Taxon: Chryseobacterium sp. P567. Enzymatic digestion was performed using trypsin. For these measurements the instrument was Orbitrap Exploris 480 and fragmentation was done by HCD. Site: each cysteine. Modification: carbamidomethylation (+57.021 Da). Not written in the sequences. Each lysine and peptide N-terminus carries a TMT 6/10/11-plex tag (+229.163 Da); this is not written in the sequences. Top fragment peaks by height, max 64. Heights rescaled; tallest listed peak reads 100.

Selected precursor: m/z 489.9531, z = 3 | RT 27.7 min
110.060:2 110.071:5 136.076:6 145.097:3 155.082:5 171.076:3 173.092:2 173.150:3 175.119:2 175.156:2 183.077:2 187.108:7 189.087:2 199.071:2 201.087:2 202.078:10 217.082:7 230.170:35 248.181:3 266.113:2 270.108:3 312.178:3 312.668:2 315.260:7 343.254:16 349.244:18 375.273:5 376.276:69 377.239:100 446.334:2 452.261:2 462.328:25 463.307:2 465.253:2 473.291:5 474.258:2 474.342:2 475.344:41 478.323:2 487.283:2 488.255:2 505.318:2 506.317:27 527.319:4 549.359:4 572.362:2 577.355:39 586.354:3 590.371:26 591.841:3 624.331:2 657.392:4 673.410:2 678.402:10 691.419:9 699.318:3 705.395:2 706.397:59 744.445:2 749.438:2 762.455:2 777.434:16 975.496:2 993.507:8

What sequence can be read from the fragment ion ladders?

Precursor m/z 489.9531, charge 3+, neutral mass 1466.837 Da.

y series, C-terminal end first, starting from the mass of water plus a proton (19.018):
y1 376.276: +357.258 = K(+229.16)
y2 475.344: +99.068 = V
y3 590.371: +115.027 = D
y4 691.419: +101.048 = T
y5 762.455: +71.036 = A
MH+ - last y ion: 705.39 = unidentified residues

With a proton (1.007) as the starting point, the b ladder from the N-terminus reads:
b1 343.254: +342.247 = L/I with the terminal +229.16
b2 506.317: +163.063 = Y
b3 577.355: +71.038 = A
b4 706.397: +129.042 = E
b5 777.434: +71.037 = A
b7 993.507: +216.073 = a gap that could be D + T, or E + S
The last b ion falls 456.33 short of MH+ minus water, which corresponds to a gap that could be K(+229.16) + V

So the match is IYAEATDVK, and its mass works out to 1466.839 Da. The masses do not tell L from I, so that choice is not read from the ladders.

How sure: 99%
Identified fragments:
y1 +K	376.28
y2 +V	475.34
y3 +D	590.37
y4 +T	691.42
y5 +A	762.46
b1 +I	343.25
b2 +Y	506.32
b3 +A	577.36
b4 +E	706.40
b5 +A	777.43
b7 +TD	993.51
y3-H2O	572.36
y4-H2O	673.41
y5-H2O	744.45
b7-H2O	975.50
a1	315.26
a2	478.32
a3	549.36
a4	678.40
a5	749.44
internal-AT-CO	145.10
internal-AT-H2O	155.08
internal-AT	173.09
internal-AE-H2O	183.08
internal-TD-CO	189.09
internal-TD-H2O	199.07
internal-AE	201.09
internal-TD	217.08
Y immonium	136.08
whole tag	230.17